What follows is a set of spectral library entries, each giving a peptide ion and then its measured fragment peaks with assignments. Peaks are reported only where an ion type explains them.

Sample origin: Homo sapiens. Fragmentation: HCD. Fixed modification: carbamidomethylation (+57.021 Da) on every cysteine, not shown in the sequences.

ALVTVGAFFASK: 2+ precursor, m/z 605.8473
<pre>
120.081 / 10 <Imm-F>
129.102 / 2 <y1-H2O>
130.086 / 2 <y1-NH3>
147.113 / 4 <y1>
157.098 / 2 <internal-VG>
157.134 / 62 <a2>
173.129 / 14 <internal-VT-CO>
183.113 / 5 <internal-VT-H2O>
185.129 / 77 <b2>
185.165 / 12 <internal-LV-CO>
201.124 / 24 <internal-VT>
213.159 / 3 <internal-LV>
216.136 / 2 <y2-H2O>
234.145 / 6 <y2>
276.136 / 3 <internal-GAF>
284.198 / 18 <b3>
305.182 / 15 <y3>
367.234 / 39 <b4-H2O>
385.245 / 19 <b4>
423.205 / 4 <internal-GAFF>
452.250 / 12 <y4>
466.309 / 12 <b5-H2O>
599.318 / 12 <y5>
670.363 / 14 <y6>
727.378 / 100 <y7>
826.448 / 49 <y8>
927.497 / 84 <y9>
1026.571 / 31 <y10>
</pre>
Reliability: 99%

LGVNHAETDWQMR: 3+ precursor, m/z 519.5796
<pre>
110.071 / 8 <Imm-H>
143.118 / 10 <a2>
159.092 / 32 <Imm-W>
171.112 / 33 <b2>
175.119 / 29 <y1>
209.103 / 4 <internal-HA>
217.082 / 16 <internal-TD>
252.109 / 11 <internal-NH>
306.159 / 33 <y2>
323.147 / 4 <internal-NHA>
351.178 / 7 <internal-VNH>
408.199 / 11 <internal-GVNH>
417.192 / 11 <y3-NH3>
434.218 / 63 <y3>
592.322 / 4 <b6>
620.297 / 100 <y4>
644.283 / 4 <y10++>
644.785 / 4 <y10++ isotope>
693.813 / 4 <y11++>
713.322 / 3 <y12-H2O++>
721.363 / 15 <b7>
722.323 / 35 <y12++>
735.323 / 33 <y5>
836.370 / 34 <y6>
919.428 / 4 <b9-H2O>
937.434 / 17 <b9>
947.406 / 4 <y7-H2O>
965.412 / 28 <y7>
1036.453 / 26 <y8>
</pre>
Reliability: 99%

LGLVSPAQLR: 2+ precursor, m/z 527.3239
<pre>
143.118 / 8 <a2>
158.092 / 2 <y1-NH3>
169.097 / 2 <internal-PA>
171.113 / 19 <b2>
175.119 / 13 <y1>
185.092 / 2 <internal-SP>
185.165 / 16 <internal-LV-CO>
187.108 / 4 <internal-VS>
213.160 / 5 <internal-LV>
270.182 / 7 <internal-GLV>
271.179 / 2 <y2-NH3>
284.197 / 39 <b3>
288.204 / 4 <y2>
292.679 / 2 <y5++>
297.156 / 7 <internal-PAQ>
300.192 / 2 <internal-LVS>
357.213 / 2 <internal-GLVS>
384.188 / 3 <internal-SPAQ>
399.233 / 1 <y3-NH3>
410.241 / 2 <internal-PAQL>
416.262 / 4 <y3>
487.300 / 5 <y4>
567.325 / 5 <y5-NH3>
584.352 / 63 <y5>
653.375 / 4 <y6-H2O>
654.361 / 5 <y6-NH3>
671.384 / 100 <y6>
752.443 / 2 <y7-H2O>
753.433 / 2 <y7-NH3>
770.453 / 43 <y7>
883.531 / 2 <y8>
940.558 / 7 <y9>
</pre>
Reliability: 99%

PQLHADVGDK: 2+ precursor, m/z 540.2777
<pre>
110.072 / 31 <Imm-H>
129.103 / 40 <y1-H2O>
130.087 / 27 <y1-NH3>
147.113 / 54 <y1>
198.124 / 25 <a2>
226.119 / 100 <b2>
251.151 / 10 <internal-LH>
262.140 / 14 <y2>
319.161 / 20 <y3>
324.130 / 8 <internal-HAD>
331.666 / 7 <b6++>
339.203 / 26 <b3>
371.181 / 9 <y7++>
418.230 / 46 <y4>
423.200 / 7 <internal-HADV>
437.215 / 7 <internal-LHAD>
476.260 / 9 <b4>
482.746 / 15 <y9-H2O++>
483.240 / 21 <y9-NH3++>
491.755 / 8 <y9++>
533.259 / 14 <y5>
604.295 / 31 <y6>
662.326 / 28 <b6>
741.354 / 56 <y7>
761.396 / 7 <b7>
854.439 / 65 <y8>
933.444 / 15 <b9>
965.470 / 9 <y9-NH3>
982.499 / 10 <y9>
</pre>
Reliability: 99%